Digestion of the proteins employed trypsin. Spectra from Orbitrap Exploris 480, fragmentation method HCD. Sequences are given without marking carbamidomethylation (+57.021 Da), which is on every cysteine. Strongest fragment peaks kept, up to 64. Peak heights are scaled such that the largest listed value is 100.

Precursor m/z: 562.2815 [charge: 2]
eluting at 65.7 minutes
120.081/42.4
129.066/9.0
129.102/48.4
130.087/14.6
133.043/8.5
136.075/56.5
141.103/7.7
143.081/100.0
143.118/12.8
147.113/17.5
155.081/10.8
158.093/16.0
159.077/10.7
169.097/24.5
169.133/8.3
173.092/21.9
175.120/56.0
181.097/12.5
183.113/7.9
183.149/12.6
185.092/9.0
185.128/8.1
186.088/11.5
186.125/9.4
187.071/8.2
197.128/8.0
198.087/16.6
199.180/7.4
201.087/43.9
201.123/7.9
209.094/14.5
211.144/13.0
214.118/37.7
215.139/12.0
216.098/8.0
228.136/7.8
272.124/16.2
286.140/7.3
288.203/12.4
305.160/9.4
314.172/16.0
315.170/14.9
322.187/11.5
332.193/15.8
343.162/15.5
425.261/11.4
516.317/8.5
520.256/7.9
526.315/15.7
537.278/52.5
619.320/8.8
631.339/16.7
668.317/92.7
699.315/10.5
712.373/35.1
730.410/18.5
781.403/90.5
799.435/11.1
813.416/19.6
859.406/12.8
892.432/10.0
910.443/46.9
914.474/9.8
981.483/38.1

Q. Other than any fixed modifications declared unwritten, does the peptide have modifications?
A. No modification to report.

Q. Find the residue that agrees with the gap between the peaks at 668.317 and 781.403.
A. Between the peaks lies a gap of 113.086, matching leucine or isoleucine (L/I), for which the residue mass is 113.084.

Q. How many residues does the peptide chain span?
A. The peptide is 10 residues long.

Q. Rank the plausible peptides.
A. AAAELMSQFR
Posterior probability: 0.99
Other candidates: nothing close

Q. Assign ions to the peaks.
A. 120.081: imm(F), 143.081: b2, 158.093: y1-NH3, 173.092: AE-CO internal, 175.120: y1, 186.125: a3, 198.087: SQ-H2O internal, 201.087: AE internal, 214.118: b3, 216.098: SQ internal, 272.124: AAE internal, 305.160: y2-NH3, 314.172: AEL internal, 322.187: y2, 343.162: b4, 520.256: y4-NH3, 537.278: y4, 668.317: y5, 781.403: y6, 892.432: y7-H2O, 910.443: y7, 981.483: y8